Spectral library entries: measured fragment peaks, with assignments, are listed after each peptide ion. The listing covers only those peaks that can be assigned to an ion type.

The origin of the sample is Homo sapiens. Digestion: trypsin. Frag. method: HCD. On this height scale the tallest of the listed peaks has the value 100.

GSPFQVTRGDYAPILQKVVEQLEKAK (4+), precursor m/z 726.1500
117.066 15 a2
120.081 19 F immonium
129.102 82 y1-H2O
136.076 21 Y immonium
145.061 15 b2
147.113 11 y1
183.149 34 internal-PI-CO
200.139 11 y2-H2O
211.144 27 internal-PI
217.134 100 internal-PF-CO
224.103 10 b3-H2O
242.150 17 internal-LQ
245.128 41 internal-PF
324.228 11 internal-PIL
346.245 27 y3
373.187 34 internal-PFQ
452.287 13 internal-PILQ
475.288 16 y4
541.667 23 y14+++
580.382 11 internal-PILQK
586.357 17 y10++
588.372 15 y5
641.875 13 y11-NH3++
690.139 36 y24++++
690.389 62 y24++++ isotope
690.639 51 y24++++ 2nd isotope
699.401 12 y6-NH3
706.928 31 y12++
716.431 20 y6
762.766 13 y20+++
795.790 30 y21+++
811.996 60 y14++
838.476 76 y22+++
845.474 39 y7
887.499 50 y23+++
919.852 45 y24+++
929.047 11 y16++
944.542 73 y8
1043.612 61 y9
1171.705 24 y10
ID confidence: firm, 99%

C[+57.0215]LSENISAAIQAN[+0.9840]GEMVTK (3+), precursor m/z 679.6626
101.071 15 Q immonium
102.056 15 E immonium
129.103 27 y1-H2O
130.087 21 y1-NH3
133.043 27 a1
147.113 47 y1
157.134 16 internal-AI-CO
173.129 10 internal-LS-CO
183.113 10 internal-LS-H2O
185.129 13 internal-AI
201.124 100 internal-LS
242.150 21 internal-IQ
246.127 28 a2
248.161 28 y2
274.122 17 b2
478.274 15 y4
480.727 21 y9-H2O++
604.238 20 b5
664.336 25 y6
717.324 16 b6
761.344 14 y7-H2O
779.361 69 y7
786.346 18 b7-H2O
850.398 91 y8
857.377 11 b8-H2O
875.395 17 b8
928.420 15 b9-H2O
929.410 19 b9-NH3
946.430 33 b9
960.440 11 y9-H2O
961.433 49 y9-NH3
978.457 29 y9
1091.537 12 y10
ID confidence: firm, 99%

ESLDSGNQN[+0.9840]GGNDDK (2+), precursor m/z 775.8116
102.055 7 a1
147.113 10 y1
173.129 9 internal-SL-CO
189.088 10 a2
199.072 37 b2-H2O
201.124 12 internal-SL
203.065 8 internal-DS
217.082 33 b2
229.120 12 internal-LD
262.140 31 y2
312.155 35 b3-H2O
377.168 13 y3
424.671 7 y8++
427.179 24 b4-H2O
514.213 22 b5-H2O
548.227 27 y5
605.252 67 y6
667.775 10 y13++
703.252 10 y7-NH3
720.280 100 y7
813.330 8 b8-H2O
831.312 28 y8-NH3
962.384 10 y9
1019.398 41 y10
1089.406 9 y11-NH3
1106.436 41 y11
1204.427 9 y12-NH3
1221.473 46 y12
ID confidence: good, 90%

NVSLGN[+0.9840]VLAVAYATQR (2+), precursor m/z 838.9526
136.076 11 Y immonium
169.098 17 internal-VS-H2O
173.128 11 internal-SL-CO
175.119 11 y1
186.124 66 a2
187.108 8 internal-VS
197.092 14 b2-NH3
201.124 5 internal-SL
214.119 43 b2
240.135 4 internal-SLG-H2O
242.150 12 internal-AVA
258.144 3 internal-SLG
283.140 61 b3-H2O
301.150 9 b3
357.211 3 internal-VSLG
373.170 3 internal-SLGN[+0.9840]
396.226 8 b4-H2O
404.226 8 y3
454.232 3 b5-NH3
475.260 14 y4
638.327 19 y5
667.331 3 b7-H2O
668.331 3 b7-NH3
709.365 47 y6
808.436 30 y7
879.470 47 y8
992.551 100 y9
1091.618 21 y10
1206.649 18 y11
1263.667 44 y12
1376.749 4 y13
1463.791 11 y14
1464.787 13 y14 isotope
ID confidence: firm, 99%